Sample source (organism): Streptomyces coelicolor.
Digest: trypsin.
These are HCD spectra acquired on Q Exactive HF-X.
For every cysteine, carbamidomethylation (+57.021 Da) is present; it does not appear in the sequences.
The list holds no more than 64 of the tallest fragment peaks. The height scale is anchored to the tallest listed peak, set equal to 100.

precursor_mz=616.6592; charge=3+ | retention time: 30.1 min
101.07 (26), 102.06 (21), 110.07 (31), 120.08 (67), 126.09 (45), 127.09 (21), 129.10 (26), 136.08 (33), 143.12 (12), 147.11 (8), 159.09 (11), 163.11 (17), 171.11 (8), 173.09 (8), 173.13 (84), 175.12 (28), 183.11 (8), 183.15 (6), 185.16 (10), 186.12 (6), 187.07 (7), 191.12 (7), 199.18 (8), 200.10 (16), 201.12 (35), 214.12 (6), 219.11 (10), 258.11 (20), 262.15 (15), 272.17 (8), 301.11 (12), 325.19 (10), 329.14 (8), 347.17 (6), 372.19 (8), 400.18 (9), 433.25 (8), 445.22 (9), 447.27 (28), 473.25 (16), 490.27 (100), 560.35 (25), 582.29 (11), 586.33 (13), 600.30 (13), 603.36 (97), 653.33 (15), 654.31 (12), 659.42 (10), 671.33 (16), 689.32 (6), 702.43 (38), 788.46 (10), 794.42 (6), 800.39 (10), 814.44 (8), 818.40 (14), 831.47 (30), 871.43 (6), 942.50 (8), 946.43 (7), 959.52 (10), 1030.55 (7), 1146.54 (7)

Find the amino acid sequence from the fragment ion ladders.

Converting the precursor at m/z 616.6592 (3+) to neutral mass gives 1846.956 Da.

Start at 19.018 (water plus a proton) and follow the y series from the C-terminus:
y1 175.12: +156.10 = R
y2 262.15: +87.03 = S
y3 433.25: +171.10 = K(+43.01)
y4 490.27: +57.02 = G
y5 603.36: +113.09 = L/I
y6 702.43: +99.07 = V
y7 831.47: +129.04 = E
y8 959.52: +128.05 = Q
y9 1030.55: +71.03 = A
Taking the last y ion from MH+ leaves 817.41 = an unread stretch

For the b series, read from the N-terminus and start from a proton (1.007):
b2 201.12: +200.11 = a gap (could be L/I + S, or T + V, in either order)
b ion 600.30: +399.18 = an unread stretch
b ion 671.33: +71.03 = A
b ion 818.40: +147.07 = F
b ion 1146.54: +328.14 = an unread stretch

Combined: <gap 200.11><gap 399.18>AFAQEVLGK(carb)SR. These steps give only the mass of each gap. I and L are not distinguished.

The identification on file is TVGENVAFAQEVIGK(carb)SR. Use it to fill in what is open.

200.11 Da is TV, whose residues add up to 200.116.
399.18 Da is GENV, whose residues add up to 399.175.
The peptide's calculated mass is 1846.954 Da.

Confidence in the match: 90%
Peak assignments:
490.27	y4
603.36	y5
173.13	a2
120.08	Imm-F
702.43	y6
201.12	b2
831.47	y7
175.12	y1
101.07	Imm-Q
102.06	Imm-E
258.11	QE internal
473.25	y4-NH3
200.10	AQ internal
671.33	b7
262.15	y2
653.33	b7-H2O
818.40	b8
586.33	y5-NH3
600.30	b6
143.12	VA-CO internal
654.31	b7-NH3
301.11	GEN internal
582.29	b6-H2O
219.11	AF internal
800.39	b8-H2O
959.52	y8
400.18	VGEN internal
814.44	y7-NH3
171.11	VA internal
433.25	y3
329.14	AQE internal
942.50	y8-NH3
183.11	b2-H2O
1146.54	b11
1030.55	y9
187.07	GE internal
191.12	AF-CO internal
347.17	FAQ internal
871.43	b9-H2O
186.12	NV-CO internal
214.12	NV internal